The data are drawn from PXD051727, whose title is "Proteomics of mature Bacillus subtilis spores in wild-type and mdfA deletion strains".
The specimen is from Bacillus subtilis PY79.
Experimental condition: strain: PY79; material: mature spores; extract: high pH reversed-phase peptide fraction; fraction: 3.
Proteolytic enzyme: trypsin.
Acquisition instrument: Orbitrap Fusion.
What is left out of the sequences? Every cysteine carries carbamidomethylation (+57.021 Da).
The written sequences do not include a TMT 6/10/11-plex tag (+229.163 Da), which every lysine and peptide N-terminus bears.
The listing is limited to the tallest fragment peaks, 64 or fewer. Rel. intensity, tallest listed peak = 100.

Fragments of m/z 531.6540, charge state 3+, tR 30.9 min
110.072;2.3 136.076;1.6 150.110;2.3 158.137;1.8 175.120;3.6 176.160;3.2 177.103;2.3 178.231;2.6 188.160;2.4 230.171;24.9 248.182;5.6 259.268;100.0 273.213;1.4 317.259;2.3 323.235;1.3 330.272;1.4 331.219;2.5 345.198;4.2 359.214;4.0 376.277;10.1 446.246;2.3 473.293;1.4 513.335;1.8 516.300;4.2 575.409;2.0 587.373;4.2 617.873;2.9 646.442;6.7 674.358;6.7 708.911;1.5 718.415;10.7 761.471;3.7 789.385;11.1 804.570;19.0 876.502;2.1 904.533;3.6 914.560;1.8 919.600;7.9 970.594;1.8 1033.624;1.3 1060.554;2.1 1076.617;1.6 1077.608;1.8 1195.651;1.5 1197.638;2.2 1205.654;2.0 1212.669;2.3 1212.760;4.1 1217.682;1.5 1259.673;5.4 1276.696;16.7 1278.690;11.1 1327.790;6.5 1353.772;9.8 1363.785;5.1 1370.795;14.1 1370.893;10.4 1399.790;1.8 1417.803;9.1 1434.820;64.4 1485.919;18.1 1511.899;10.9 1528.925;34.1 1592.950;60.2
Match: ESIDDAKK
Estimated probability: 0.90
Chemical formula: C61[13C]12H124N13[15N]3O22
Bonds covered: 5 of 7
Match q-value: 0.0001
Protein match: Uncharacterized RNA methyltransferase YfjO (yfjO, O31545)
Location: 350-357
Organism: Bacillus subtilis
Interpreted peaks: 230.171 -> tag ion, 331.219 -> a1, 359.214 -> b1, 376.277 -> y1, 446.246 -> b2, 617.873 -> y7 2+, 674.358 -> b4, 789.385 -> b5, 804.570 -> y3, 919.600 -> y4, 1217.682 -> b7, 1592.950 -> p